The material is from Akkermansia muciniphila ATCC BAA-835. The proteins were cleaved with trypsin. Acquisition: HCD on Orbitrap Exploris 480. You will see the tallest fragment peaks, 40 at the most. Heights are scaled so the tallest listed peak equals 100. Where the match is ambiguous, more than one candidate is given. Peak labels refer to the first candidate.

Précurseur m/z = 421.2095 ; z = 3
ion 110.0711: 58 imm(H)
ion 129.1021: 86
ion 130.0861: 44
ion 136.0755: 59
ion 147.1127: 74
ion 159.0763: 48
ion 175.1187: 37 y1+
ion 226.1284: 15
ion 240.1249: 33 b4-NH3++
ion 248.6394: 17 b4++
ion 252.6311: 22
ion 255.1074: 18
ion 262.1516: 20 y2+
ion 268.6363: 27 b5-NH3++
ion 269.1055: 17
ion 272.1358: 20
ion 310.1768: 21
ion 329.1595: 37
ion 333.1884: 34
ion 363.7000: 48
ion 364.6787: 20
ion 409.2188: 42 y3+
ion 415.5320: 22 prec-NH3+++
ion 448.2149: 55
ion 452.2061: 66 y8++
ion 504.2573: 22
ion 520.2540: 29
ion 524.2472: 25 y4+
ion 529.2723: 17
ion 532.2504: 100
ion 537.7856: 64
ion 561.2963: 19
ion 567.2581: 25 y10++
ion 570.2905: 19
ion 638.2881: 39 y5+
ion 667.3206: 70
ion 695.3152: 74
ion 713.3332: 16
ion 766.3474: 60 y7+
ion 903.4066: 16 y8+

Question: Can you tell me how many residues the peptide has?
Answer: It has 11 residues.

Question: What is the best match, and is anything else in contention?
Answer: KVMHGANDFSR
Reliability: almost certain, 99%

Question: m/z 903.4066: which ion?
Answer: You are looking at y8+ at m/z 903.4066, which corresponds to the last 8 residues (HGANDFSR), charge 1+.

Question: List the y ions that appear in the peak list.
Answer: y1, y2, y3, y4, y5, y7, y8 and y10.

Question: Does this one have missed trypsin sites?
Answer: 1 (after K1).

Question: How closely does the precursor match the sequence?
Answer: Error +2.6 ppm vs. calculated m/z 421.2084.